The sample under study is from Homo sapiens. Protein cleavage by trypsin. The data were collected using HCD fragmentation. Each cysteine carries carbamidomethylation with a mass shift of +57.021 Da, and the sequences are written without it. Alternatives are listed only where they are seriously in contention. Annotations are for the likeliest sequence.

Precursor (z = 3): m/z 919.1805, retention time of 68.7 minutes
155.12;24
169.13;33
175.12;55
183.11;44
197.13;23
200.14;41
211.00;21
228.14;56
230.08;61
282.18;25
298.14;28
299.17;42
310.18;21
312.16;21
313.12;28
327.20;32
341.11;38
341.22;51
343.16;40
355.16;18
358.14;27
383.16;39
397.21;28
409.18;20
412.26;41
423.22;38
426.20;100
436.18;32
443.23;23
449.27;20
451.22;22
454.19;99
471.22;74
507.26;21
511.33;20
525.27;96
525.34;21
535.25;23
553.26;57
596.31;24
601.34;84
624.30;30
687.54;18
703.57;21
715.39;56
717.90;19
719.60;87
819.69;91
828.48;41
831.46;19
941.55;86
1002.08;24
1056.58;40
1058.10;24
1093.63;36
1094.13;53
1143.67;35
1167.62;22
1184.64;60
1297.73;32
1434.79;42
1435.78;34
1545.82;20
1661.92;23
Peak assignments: y1 at 175.12; y6 at 601.34; y7 at 715.39; y8 at 828.48; y9 at 941.55; y10 at 1056.58; y11 at 1184.64; y12 at 1297.73; y13 at 1434.79; y13++ at 717.90; y15 at 1661.92; y15++ at 831.46; y19++ at 1058.10; y20++ at 1093.63; b4 at 358.14; b5 at 471.22; y11-NH3 at 1167.62; y14-NH3 at 1545.82; b4-NH3 at 341.11; b5-NH3 at 454.19; b6-NH3 at 553.26; b7-NH3 at 624.30; a5 at 443.23; AIN internal at 299.17; NLV internal at 327.20; INL internal at 341.22; DNL internal at 343.16; AINL internal at 412.26; y20++ isotope at 1094.13
Plausible peptides:
1) GADNLVAINLIVQHIQDILNGGPSKR: 99%
Mods: none | Monoisotopic mass: 2754.5141 Da | Explained intensity: 50% | Neutral mass: 2754.520 Da | Stretches of unproven order: G1-N4, I8-I11, V12-Q13, G21-K25